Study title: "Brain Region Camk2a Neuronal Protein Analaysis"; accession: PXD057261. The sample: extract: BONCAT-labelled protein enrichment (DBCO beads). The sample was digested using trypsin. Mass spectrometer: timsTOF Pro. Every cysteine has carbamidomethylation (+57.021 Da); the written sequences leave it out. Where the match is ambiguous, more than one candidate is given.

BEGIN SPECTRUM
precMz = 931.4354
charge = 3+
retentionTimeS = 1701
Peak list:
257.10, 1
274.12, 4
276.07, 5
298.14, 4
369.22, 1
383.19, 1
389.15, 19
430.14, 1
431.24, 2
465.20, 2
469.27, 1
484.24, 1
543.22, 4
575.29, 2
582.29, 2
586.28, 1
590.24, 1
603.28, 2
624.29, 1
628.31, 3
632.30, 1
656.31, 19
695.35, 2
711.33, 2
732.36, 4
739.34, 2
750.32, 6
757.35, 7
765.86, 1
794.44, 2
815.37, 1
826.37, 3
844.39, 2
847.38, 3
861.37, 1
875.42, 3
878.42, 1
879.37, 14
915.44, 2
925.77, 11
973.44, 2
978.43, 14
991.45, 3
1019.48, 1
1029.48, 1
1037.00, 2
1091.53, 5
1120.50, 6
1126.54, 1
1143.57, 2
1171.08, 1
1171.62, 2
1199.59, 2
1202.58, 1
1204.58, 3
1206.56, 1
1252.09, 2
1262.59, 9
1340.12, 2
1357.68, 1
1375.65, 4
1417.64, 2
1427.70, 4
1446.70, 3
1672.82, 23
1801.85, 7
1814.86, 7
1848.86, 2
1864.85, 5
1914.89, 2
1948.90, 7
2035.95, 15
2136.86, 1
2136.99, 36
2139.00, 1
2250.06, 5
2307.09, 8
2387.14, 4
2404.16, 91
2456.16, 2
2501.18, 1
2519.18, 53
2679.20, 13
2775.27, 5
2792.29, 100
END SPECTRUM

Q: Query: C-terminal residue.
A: Lysine, written K.

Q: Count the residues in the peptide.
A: Residue count: 25.

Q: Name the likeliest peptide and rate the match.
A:
#1 ICDPGLTSFEPEALGNLVEGM[Oxidation]DFHK	99%

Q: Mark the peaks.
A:
y3	431.24
y6	750.32
y7	879.37
y8	978.43
y9	1091.53
y10^2	603.28
y11	1262.59
y12	1375.65
y13	1446.70
y15	1672.82
y16	1801.85
y17	1948.90
y18	2035.95
y19	2136.99
y20	2250.06
y21	2307.09
y22	2404.16
y22^2	1202.58
y23	2519.18
y24	2679.20
y24^2	1340.12
b2	274.12
b3	389.15
b5	543.22
b6	656.31
b7	757.35
b8	844.39
b9	991.45
b10	1120.50
b13	1417.64
b17	1814.86
y7-64	815.37
y7-18	861.37
y22-17	2387.14
y23-18	2501.18
b7-18	739.34
b8-18	826.37
b9-18	973.44
a6	628.31
parent-17^3	925.77
parent	2792.29
internal CD	276.07
internal PEA	298.14
internal PGLT	369.22
internal DPGL	383.19
internal CDPG	430.14
internal TSFE	465.20
internal PEALGN	582.29

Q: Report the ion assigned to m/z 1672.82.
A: Peak m/z 1672.82 -> y15: the last 15 residues (PEALGNLVEGMDFHK), charge 1+.